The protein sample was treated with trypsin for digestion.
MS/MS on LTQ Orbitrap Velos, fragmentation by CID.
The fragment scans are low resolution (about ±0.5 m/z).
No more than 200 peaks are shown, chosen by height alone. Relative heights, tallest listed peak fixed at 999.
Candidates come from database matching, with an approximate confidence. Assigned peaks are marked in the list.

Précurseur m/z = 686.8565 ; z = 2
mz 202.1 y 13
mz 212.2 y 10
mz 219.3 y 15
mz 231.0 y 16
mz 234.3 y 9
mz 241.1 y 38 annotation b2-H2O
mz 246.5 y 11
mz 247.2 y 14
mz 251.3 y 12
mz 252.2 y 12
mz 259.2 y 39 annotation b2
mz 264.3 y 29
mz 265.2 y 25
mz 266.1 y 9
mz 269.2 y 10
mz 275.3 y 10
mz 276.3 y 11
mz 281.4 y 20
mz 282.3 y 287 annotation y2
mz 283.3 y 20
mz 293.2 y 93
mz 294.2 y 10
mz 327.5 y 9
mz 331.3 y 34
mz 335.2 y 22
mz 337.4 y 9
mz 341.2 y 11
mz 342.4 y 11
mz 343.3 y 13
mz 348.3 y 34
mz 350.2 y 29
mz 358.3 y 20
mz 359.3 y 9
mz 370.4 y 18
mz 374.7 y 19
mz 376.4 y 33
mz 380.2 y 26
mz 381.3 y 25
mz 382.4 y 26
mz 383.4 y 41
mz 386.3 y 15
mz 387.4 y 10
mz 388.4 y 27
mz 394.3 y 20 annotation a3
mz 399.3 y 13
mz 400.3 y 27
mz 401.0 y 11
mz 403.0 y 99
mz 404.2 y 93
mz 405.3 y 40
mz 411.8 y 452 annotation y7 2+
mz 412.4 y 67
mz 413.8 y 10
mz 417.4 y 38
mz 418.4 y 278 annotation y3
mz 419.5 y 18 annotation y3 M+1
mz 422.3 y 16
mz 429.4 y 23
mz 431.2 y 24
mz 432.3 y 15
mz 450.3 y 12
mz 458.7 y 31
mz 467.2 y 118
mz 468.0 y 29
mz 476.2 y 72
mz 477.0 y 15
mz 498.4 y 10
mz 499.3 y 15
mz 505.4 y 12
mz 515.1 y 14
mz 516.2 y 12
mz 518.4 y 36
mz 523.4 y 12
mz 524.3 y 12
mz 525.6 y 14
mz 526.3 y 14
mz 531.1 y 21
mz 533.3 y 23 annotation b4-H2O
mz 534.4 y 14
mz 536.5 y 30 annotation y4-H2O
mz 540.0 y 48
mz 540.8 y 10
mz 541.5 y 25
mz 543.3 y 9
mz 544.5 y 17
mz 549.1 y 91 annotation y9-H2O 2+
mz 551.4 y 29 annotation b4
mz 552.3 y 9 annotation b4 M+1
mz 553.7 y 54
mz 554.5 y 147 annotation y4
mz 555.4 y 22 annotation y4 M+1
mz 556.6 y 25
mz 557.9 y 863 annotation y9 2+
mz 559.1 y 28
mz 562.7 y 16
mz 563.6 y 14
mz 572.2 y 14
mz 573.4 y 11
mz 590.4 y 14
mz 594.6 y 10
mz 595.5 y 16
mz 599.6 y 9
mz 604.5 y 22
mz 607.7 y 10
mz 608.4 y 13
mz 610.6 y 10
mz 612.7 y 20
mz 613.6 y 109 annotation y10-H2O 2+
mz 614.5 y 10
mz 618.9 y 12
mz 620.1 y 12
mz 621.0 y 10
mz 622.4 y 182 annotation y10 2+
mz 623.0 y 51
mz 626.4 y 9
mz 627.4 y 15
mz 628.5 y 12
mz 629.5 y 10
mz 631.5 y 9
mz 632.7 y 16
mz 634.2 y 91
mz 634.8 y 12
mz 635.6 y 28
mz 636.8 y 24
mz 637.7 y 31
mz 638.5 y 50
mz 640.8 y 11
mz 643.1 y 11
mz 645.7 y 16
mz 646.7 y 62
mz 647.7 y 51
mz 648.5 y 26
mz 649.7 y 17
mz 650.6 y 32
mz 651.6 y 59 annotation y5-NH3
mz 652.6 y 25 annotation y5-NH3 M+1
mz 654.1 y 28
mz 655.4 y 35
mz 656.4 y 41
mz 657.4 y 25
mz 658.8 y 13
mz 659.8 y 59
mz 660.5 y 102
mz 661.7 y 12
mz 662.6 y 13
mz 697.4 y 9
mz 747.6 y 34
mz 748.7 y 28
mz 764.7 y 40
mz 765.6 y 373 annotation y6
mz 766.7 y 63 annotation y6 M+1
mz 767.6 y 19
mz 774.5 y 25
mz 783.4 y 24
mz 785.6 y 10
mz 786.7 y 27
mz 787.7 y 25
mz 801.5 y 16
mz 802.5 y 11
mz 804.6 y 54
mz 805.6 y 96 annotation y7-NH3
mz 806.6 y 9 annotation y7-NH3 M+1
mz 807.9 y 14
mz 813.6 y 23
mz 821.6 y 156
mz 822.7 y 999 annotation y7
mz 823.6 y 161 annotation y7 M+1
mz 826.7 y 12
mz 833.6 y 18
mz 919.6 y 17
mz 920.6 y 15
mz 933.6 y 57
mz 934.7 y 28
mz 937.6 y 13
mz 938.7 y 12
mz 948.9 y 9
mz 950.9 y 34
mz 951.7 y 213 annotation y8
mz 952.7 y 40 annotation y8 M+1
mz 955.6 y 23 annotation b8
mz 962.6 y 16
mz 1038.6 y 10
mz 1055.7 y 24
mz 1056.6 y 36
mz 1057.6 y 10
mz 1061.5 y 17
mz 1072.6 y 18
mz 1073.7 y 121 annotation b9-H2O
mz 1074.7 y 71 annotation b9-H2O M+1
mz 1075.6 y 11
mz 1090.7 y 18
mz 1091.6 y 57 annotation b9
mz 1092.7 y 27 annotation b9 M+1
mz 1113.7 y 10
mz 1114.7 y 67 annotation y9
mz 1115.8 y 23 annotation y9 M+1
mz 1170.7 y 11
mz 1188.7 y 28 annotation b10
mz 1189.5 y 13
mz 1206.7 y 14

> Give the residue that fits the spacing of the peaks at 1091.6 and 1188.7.
It works out to 97.1, which fits proline (P) (residue mass 97.1).

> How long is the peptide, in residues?
The peptide is 11 residues long.

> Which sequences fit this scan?
EEYEGPNK[+8.0142]K[+8.0142]PR[+10.0083] (prob. 99%)

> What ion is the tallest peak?
m/z 822.7 is due to y7, that is, the last 7 residues (GPNKKPR), charge 1+.

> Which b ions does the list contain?
b2, b4, b8, b9 and b10.